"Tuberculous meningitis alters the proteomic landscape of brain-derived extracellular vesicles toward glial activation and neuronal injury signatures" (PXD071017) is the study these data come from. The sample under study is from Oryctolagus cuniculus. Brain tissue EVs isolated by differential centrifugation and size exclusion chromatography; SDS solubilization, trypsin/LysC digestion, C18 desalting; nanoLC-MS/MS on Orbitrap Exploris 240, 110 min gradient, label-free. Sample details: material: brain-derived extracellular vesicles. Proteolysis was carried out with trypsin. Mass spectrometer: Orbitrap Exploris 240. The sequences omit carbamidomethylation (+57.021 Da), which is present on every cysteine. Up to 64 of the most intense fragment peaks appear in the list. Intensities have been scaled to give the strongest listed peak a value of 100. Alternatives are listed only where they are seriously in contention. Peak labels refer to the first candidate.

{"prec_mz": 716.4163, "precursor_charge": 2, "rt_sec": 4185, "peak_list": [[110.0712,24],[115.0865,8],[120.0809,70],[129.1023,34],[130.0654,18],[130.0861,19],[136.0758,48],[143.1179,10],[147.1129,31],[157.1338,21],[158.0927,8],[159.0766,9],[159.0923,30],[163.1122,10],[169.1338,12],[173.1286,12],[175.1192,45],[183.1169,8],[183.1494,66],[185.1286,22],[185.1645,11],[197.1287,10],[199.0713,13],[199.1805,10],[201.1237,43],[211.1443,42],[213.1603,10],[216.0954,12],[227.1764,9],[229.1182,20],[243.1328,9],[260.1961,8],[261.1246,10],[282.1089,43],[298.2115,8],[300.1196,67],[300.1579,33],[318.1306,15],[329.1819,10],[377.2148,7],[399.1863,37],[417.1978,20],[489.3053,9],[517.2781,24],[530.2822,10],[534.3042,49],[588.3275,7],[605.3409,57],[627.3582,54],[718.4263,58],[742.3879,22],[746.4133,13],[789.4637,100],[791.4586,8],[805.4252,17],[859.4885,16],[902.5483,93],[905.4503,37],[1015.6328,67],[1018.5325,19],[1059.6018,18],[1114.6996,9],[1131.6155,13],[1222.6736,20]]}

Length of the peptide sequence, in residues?
The peptide has 13 residues.

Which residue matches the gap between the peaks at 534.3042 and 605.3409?
Taking the difference yields 71.0367, in agreement with alanine (A), residue mass 71.0371.

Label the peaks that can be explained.
175.1192  y1
534.3042  y4
605.3409  y5
718.4263  y6
789.4637  y7
902.5483  y8
1015.6328  y9
1114.6996  y10
318.1306  b3
417.1978  b4
530.2822  b5
158.0927  y1-17
517.2781  y4-17
199.0713  b2-18
300.1196  b3-18
399.1863  b4-18
157.1338  LA-28 internal
173.1286  TV-28 internal
185.1286  LA internal
185.1645  VL-28 internal
199.1805  LL-28 internal
201.1237  TV internal
213.1603  VL internal
227.1764  LL internal
261.1246  PY internal
298.2115  LLA internal
136.0758  imm Y

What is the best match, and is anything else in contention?
- DTTVLLALAPYVR (99%)